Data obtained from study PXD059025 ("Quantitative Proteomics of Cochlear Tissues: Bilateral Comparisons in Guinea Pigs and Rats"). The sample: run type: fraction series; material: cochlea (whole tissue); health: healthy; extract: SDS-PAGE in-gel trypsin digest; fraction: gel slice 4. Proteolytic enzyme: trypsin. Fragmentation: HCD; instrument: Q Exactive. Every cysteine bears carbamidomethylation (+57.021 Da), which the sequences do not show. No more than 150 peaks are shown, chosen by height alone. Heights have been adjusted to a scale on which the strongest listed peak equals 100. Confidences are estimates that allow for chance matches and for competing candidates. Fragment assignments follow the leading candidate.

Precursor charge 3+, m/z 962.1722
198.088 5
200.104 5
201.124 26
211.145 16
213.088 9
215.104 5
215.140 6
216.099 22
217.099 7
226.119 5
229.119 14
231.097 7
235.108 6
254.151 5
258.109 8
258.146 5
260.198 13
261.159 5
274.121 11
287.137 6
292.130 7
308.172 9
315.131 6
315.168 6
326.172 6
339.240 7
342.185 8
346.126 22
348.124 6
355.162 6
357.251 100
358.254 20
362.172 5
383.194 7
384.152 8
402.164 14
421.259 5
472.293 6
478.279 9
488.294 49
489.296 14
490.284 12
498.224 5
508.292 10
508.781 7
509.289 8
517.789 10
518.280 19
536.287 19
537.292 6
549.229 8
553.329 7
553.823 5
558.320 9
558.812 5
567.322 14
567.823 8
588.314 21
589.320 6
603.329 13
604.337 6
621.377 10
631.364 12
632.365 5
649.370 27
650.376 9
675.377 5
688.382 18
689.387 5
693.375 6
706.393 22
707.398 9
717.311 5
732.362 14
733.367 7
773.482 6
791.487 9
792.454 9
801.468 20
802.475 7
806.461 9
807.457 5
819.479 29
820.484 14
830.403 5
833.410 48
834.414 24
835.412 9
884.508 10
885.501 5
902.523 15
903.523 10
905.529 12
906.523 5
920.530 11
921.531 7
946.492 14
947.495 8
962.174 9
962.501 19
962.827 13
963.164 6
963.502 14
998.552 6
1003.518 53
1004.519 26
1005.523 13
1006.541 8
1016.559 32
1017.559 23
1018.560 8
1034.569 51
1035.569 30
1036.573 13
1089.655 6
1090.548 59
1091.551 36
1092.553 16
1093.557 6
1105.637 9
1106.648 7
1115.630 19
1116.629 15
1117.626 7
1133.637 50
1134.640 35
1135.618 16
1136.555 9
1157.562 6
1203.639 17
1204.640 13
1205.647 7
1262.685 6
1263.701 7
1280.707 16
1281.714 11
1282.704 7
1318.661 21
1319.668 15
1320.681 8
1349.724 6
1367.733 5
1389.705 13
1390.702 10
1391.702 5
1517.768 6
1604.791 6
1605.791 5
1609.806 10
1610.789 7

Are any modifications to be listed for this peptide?
None to report.

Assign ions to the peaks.
y2 +LK	260.198
y3 +P	357.251
y4 +M	488.294
y6 +ED	732.362
y7 +T	833.410
y8 +I	946.492
y9 +G	1003.518
y10 +S	1090.548
y11 +L	1203.639
y12 +D	1318.661
y13 +A	1389.705
y15 +GA	1517.768
y16 +S	1604.791
b2 +EV	229.119
b5 +LGH	536.287
b6 +L	649.370
b7 +G	706.393
b8 +I	819.479
b9 +T	920.530
b10 +N	1034.569
b10++	517.789
b11 +V	1133.637
b11++	567.322
b12 +F	1280.707
b13 +S	1367.733
y3-H2O	339.240
b5-H2O	518.280
b6-H2O	631.364
b7-H2O	688.382
b8-H2O	801.468
b9-H2O	902.523
b10-H2O	1016.559
b10-H2O++	508.781
b11-H2O	1115.630
b11-H2O++	558.320
b11-NH3++	558.812
b12-H2O	1262.685
b13-H2O	1349.724
a2	201.124
a5	508.292
a6	621.377
a8	791.487
a11	1105.637
precursor+++	962.174
internal TN-H2O	198.088
internal GAA	200.104
internal PL	211.145
internal TE-H2O	213.088
internal IT	215.140
internal TN	216.099
internal FS-H2O	217.099
internal TE	231.097
internal FS	235.108
internal AAD	258.109
internal LSG	258.146
internal FSG-H2O	274.121
internal SGAA	287.137
internal FSG	292.130
internal LGH	308.172
internal GAAD	315.131
internal TNV	315.168
internal MPL	342.185
internal TED	346.126
internal LGHL	421.259
y3 M+1	358.254
y4 M+1	489.296
b5 M+1	537.292
b11++ M+1	567.823
b6-H2O M+1	632.365
b6 M+1	650.376
b7-H2O M+1	689.387
b7 M+1	707.398
y6 M+1	733.367
b8-H2O M+1	802.475
b8 M+1	820.484
y7 M+1	834.414
y7 M+2	835.412
b9-H2O M+1	903.523
b9 M+1	921.531
y8 M+1	947.495
precursor+++ M+1	962.501
precursor+++ M+2	962.827
precursor+++ M+3	963.164
y9 M+1	1004.519
y9 M+2	1005.523
b10-H2O M+1	1017.559
b10-H2O M+2	1018.560
b10 M+1	1035.569
b10 M+2	1036.573
y10 M+1	1091.551
y10 M+2	1092.553
y10 M+3	1093.557
a11 M+1	1106.648
b11-H2O M+1	1116.629
b11-H2O M+2	1117.626
b11 M+1	1134.640
y11 M+1	1204.640
y11 M+2	1205.647
b12 M+1	1281.714
y12 M+1	1319.668
y12 M+2	1320.681
y13 M+1	1390.702
y13 M+2	1391.702
y16 M+1	1605.791

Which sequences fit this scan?
EVLGHLGITNVFSGAADLSGITEDMPLK
Assignment confidence: 99%

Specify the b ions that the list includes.
b2, b5, b6, b7, b8, b9, b10, b11, b12 and b13.

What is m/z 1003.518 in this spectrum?
m/z 1003.518 corresponds to y9, i.e. the last 9 residues (GITEDMPLK), charge 1+.

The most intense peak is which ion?
Identity of m/z 357.251: y3 - the last 3 residues (PLK), charge 1+.